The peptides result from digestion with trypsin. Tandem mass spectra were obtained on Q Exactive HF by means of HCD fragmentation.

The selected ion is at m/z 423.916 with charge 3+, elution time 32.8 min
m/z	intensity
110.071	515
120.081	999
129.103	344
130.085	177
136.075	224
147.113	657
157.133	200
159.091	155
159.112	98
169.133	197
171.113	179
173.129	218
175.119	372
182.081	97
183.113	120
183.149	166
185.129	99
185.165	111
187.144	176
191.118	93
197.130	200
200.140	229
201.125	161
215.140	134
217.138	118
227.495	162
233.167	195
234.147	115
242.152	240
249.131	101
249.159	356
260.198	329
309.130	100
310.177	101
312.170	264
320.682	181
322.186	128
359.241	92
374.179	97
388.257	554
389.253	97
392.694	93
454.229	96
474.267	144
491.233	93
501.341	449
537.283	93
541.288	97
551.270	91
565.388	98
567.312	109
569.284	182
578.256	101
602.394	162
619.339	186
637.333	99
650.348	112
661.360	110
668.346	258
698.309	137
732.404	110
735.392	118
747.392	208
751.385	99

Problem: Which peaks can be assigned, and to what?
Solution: 110.071 [Imm-H]; 120.081 [Imm-F]; 129.103 [y1-H2O]; 130.085 [y1-NH3]; 147.113 [y1]; 233.167 [a2]; 242.152 [LGA internal]; 260.198 [y2]; 309.130 [HGN internal]; 388.257 [y4]; 501.341 [y5]; 541.288 [a5]; 551.270 [b5-H2O]; 569.284 [b5]; 602.394 [y6]; 650.348 [b6-H2O]; 668.346 [b6]; 751.385 [b7-H2O]

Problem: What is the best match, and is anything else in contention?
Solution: FLHGNVTLGALK - 0.99

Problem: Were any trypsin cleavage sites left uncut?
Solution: No site was missed.

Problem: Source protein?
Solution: Ubiquitin-like protein 3 (UBL3, Q2TA46), residues 66 to 77.

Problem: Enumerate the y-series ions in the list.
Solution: y1, y2, y4, y5 and y6.

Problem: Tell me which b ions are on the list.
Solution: b5 and b6.